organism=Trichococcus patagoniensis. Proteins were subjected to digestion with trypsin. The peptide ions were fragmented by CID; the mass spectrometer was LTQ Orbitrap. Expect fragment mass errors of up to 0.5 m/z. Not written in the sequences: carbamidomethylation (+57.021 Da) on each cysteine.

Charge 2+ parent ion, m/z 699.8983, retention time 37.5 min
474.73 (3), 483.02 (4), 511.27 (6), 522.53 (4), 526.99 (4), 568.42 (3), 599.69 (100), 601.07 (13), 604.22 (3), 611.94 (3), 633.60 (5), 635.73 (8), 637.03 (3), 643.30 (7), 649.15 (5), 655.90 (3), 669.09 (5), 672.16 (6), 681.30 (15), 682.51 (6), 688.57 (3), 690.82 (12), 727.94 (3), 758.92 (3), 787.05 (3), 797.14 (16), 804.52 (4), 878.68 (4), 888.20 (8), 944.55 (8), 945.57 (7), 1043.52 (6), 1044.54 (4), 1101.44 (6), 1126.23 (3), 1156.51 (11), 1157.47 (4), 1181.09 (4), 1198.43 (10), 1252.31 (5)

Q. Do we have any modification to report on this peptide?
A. No, none to report.

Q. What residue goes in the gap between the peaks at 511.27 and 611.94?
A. A residue mass of 101.05, that of threonine (T), matches the observed gap of 100.67.

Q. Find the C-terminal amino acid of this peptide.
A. That is lysine (K).

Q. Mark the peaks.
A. {"y(6)": 672.16, "y(8)": 888.20, "y(10)": 1101.44, "y(11)": 1198.43, "y(11)^2+": 599.69, "y(12)^2+": 643.30, "b(5)": 511.27, "b(6)": 611.94, "b(12)": 1252.31, "a(5)": 483.02, "precursor-H2O^2+": 690.82}

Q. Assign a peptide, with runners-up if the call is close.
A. LSPNVTDIVEIAK
Assignment confidence: almost certain
Runners-up: none

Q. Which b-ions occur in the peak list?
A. b5, b6 and b12.

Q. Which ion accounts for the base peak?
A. It is y(11)^2+ at m/z 599.69: the last 11 residues (PNVTDIVEIAK), charge 2+.

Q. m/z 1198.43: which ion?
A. Identity of m/z 1198.43: y(11) - the last 11 residues (PNVTDIVEIAK), charge 1+.

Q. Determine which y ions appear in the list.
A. y6, y8, y10, y11 and y12.